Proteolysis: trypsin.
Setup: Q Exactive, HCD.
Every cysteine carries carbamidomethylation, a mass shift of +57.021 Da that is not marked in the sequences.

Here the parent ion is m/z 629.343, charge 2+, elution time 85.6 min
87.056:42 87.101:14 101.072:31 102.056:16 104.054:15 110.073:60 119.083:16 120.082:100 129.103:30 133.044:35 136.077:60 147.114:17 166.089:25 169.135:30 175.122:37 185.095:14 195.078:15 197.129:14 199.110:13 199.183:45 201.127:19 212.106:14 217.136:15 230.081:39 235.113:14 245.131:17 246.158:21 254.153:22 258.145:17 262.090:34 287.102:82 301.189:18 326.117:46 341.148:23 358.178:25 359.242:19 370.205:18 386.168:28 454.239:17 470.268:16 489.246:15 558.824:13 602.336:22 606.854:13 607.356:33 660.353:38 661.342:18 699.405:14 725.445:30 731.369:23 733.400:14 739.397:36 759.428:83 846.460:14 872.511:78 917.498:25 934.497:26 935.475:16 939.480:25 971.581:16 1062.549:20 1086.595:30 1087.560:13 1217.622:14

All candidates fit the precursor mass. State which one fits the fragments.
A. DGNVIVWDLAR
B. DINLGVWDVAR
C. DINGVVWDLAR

A fits best.

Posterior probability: 99%
Assigned peaks:
175.122  y1
246.158  y2
359.242  y3
660.353  y5
759.428  y6
872.511  y7
971.581  y8
287.102  b3
386.168  b4
358.178  a4
87.056  imm N